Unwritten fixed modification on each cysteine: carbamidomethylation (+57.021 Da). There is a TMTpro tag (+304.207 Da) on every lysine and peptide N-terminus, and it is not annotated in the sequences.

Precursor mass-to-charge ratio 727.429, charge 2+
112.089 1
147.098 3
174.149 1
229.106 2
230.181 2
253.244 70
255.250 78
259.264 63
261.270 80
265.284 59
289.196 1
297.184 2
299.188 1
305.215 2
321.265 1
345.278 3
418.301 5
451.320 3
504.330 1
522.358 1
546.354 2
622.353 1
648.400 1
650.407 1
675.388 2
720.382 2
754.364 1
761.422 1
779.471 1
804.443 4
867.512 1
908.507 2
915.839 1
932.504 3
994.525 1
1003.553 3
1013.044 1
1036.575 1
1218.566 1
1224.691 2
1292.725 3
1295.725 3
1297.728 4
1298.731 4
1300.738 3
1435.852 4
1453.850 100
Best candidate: LQEEQAK
Probability: 90%
Lower-ranked matches: none
Theoretical neutral mass: 1452.8433 Da
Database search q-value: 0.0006
Measured neutral mass: 1452.843 Da
Peaks accounted for:
112.089 1 unassigned
147.098 3 unassigned
174.149 1 unassigned
229.106 2 unassigned
230.181 2 unassigned
253.244 70 unassigned
255.250 78 unassigned
259.264 63 unassigned
261.270 80 unassigned
265.284 59 unassigned
289.196 1 unassigned
297.184 2 unassigned
299.188 1 unassigned
305.215 2 whole tag
321.265 1 unassigned
345.278 3 unassigned
418.301 5 b1+
451.320 3 y1+
504.330 1 unassigned
522.358 1 y2+
546.354 2 b2+
622.353 1 unassigned
648.400 1 unassigned
650.407 1 y3+
675.388 2 b3+
720.382 2 unassigned
754.364 1 unassigned
761.422 1 unassigned
779.471 1 y4+
804.443 4 b4+
867.512 1 unassigned
908.507 2 y5+
915.839 1 unassigned
932.504 3 b5+
994.525 1 unassigned
1003.553 3 b6+
1013.044 1 unassigned
1036.575 1 y6+
1218.566 1 unassigned
1224.691 2 unassigned
1292.725 3 unassigned
1295.725 3 unassigned
1297.728 4 unassigned
1298.731 4 unassigned
1300.738 3 unassigned
1435.852 4 unassigned
1453.850 100 precursor+

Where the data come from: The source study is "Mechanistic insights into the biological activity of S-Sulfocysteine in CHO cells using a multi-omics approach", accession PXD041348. Biological source: Cricetulus griseus. Enzyme used for proteolysis: trypsin. Acquisition instrument: timsTOF Pro.